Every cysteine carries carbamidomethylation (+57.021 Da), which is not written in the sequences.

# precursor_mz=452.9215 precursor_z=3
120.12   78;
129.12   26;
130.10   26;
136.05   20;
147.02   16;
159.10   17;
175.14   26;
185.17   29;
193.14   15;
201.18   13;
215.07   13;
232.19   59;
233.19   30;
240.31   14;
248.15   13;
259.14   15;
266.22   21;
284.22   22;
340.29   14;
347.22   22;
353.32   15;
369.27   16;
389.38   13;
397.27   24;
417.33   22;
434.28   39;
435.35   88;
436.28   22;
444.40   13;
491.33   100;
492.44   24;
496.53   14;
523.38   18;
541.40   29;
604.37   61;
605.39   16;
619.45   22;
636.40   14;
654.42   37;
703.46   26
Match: TGVPSVIVIGSDGR, probability 99%
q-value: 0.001
Protein match: PDI family protein (TGME49_232410, A0A125YMM3)
Location: 165-178
Taxon: Toxoplasma gondii
Observed mass: 1355.743 Da
Order not shown by the fragments: T1-G2, V3-I7
Ion assignments: b2 at 159.10, y1 at 175.14, y2 at 232.19, y3 at 347.22, y4 at 434.28, y5 at 491.33, y5 iso1 at 492.44, b6-H2O at 523.38, b6 or y11-H2O(2+) at 541.40, y6 at 604.37, y6 iso1 at 605.39, b7-H2O at 636.40, b7 at 654.42, y7 at 703.46

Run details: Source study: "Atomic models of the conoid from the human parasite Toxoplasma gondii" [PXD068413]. The sample was sourced from Toxoplasma gondii. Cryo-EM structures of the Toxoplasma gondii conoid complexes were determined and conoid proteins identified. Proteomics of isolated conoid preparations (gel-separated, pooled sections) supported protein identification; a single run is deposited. Peptides were produced with trypsin as the protease. The peptides were measured on Orbitrap Eclipse. Fragment m/z values are accurate only to about 0.5.